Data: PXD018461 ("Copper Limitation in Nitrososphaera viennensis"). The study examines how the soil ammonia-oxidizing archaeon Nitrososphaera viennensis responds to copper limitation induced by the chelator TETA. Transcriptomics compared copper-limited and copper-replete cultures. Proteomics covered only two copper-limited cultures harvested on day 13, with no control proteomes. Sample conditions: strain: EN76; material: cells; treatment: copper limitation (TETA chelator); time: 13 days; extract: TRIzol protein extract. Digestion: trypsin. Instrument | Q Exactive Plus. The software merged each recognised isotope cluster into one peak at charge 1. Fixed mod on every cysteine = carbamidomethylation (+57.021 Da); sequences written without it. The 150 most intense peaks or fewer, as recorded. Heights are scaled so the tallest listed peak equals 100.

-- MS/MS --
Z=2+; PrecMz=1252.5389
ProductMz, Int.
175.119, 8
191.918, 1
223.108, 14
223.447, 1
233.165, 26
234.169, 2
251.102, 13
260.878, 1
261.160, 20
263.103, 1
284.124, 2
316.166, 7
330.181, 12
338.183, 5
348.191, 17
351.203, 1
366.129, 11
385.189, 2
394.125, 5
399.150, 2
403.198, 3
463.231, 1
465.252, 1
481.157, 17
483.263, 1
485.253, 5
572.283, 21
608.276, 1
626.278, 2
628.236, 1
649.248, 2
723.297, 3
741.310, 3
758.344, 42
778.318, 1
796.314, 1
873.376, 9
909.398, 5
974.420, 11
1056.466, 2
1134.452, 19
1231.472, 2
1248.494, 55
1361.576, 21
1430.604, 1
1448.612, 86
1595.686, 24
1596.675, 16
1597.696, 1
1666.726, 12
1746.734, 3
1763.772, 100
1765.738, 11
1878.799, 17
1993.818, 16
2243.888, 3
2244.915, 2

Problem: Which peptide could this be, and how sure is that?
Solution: FLSYDDPAFSINCTDGESFYR, probability 99%

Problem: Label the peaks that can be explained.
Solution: 175.12 = y(1) +R, 338.18 = y(2) +Y, 485.25 = y(3) +F, 572.28 = y(4) +S, 758.34 = y(6) +GE, 873.38 = y(7) +D, 974.42 = y(8) +T, 1134.45 = y(9) +C, 1248.49 = y(10) +N, 1361.58 = y(11) +I, 1448.61 = y(12) +S, 1595.69 = y(13) +F, 1666.73 = y(14) +A, 1763.77 = y(15) +P, 1878.80 = y(16) +D, 1993.82 = y(17) +D, 261.16 = b(2) +FL, 348.19 = b(3) +S, 626.28 = b(5) +YD, 741.31 = b(6) +D, 909.40 = b(8) +PA, 1056.47 = b(9) +F, 1746.73 = b(15), 1231.47 = y(10)-NH3, 1430.60 = y(12)-H2O, 330.18 = b(3)-H2O, 608.28 = b(5)-H2O, 723.30 = b(6)-H2O, 233.17 = a(2), 223.11 = internal SY-CO, 251.10 = internal SY, 284.12 = internal DPA, 316.17 = internal PAF, 366.13 = internal SYD, 394.13 = internal YDD, 399.15 = internal DDPA, 403.20 = internal PAFS, 481.16 = internal SYDD, 234.17 = a(2) iso1

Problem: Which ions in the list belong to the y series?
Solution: y1, y2, y3, y4, y6, y7, y8, y9, y10, y11, y12, y13, y14, y15, y16 and y17.

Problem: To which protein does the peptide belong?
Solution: Putative CPISPR-associated protein (NVIE_017360, A0A060HKK0), residues 239 to 259.